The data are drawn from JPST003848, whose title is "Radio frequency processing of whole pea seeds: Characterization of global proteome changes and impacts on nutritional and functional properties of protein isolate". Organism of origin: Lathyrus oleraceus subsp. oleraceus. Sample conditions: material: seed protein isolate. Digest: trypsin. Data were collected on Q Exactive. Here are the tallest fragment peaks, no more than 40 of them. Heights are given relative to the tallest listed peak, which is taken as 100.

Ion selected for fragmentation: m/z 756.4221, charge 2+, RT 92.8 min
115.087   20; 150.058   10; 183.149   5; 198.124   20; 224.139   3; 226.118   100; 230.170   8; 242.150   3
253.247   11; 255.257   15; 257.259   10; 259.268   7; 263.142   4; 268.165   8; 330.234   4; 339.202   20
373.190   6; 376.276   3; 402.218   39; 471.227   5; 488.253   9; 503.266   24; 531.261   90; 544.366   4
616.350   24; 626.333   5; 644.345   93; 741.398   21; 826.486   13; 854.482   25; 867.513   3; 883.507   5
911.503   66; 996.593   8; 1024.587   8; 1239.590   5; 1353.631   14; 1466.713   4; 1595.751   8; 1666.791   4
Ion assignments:
150.06 y_1 +M
263.14 y_2 +L
488.25 y_4 +PQ
402.22 b_2 +(tmt)-GD
531.26 b_3 +E
644.35 b_4 +L
741.40 b_5 +P
854.48 b_6 +L
911.50 b_7 +G
1024.59 b_8 +I
373.19 y_3-H2O
471.23 y_4-NH3
626.33 b_4-H2O
503.27 a_3
616.35 a_4
826.49 a_6
883.51 a_7
996.59 a_8
198.12 internal-PQ-CO
226.12 internal-PQ
242.15 internal-QL
268.17 internal-PLG
339.20 internal-IPQ
230.17 cleaved tag
Match: (tmt)-GDELPLGIPQLM 99%
Modifications: a TMT 6/10/11-plex tag on the N-terminus
Chemical formula: C65[13C]4H115N14[15N]O20S
Calculated mass: 1510.8268 Da
Precursor mass error: +1.9 ppm
Matched intensity: 84%
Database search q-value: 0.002
Protein match: Oil body-associated protein 1A (KIW84_052913, A0A9D4WRN6)
Peptide ends: one end was not made by the enzyme
Order not fixed by the main ion series: G1-D2, P9-Q10